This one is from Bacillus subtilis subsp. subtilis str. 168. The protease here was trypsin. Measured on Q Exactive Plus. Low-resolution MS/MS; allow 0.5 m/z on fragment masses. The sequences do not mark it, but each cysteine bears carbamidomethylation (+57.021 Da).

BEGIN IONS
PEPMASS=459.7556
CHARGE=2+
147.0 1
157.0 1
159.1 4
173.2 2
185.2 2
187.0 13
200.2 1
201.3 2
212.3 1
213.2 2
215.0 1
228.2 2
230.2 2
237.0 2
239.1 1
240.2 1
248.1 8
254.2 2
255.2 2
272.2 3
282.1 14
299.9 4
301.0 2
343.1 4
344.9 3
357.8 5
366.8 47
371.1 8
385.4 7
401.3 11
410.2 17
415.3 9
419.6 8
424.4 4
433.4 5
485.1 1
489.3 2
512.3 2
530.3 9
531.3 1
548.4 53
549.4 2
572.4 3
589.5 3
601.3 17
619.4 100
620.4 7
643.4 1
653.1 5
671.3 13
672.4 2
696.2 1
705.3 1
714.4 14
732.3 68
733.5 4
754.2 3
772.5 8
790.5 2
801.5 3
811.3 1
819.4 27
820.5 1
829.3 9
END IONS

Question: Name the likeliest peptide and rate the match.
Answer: VSIAYHTK, probability 99%

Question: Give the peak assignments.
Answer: y(2) at 248.1, y(3) at 385.4, y(4) at 548.4, y(5) at 619.4, y(6) at 732.3, y(6)++ at 366.8, y(7) at 819.4, y(7)++ at 410.2, b(2) at 187.0, b(4) at 371.1, b(6) at 671.3, b(7) at 772.5, y(4)-H2O at 530.3, y(5)-H2O at 601.3, y(6)-H2O at 714.4, y(7)-H2O at 801.5, y(7)-H2O++ at 401.3, b(3)-H2O at 282.1, b(7)-H2O at 754.2, a(2) at 159.1, a(3) at 272.2, y(4) isotope at 549.4, y(5) isotope at 620.4, b(6) isotope at 672.4, y(7) isotope at 820.5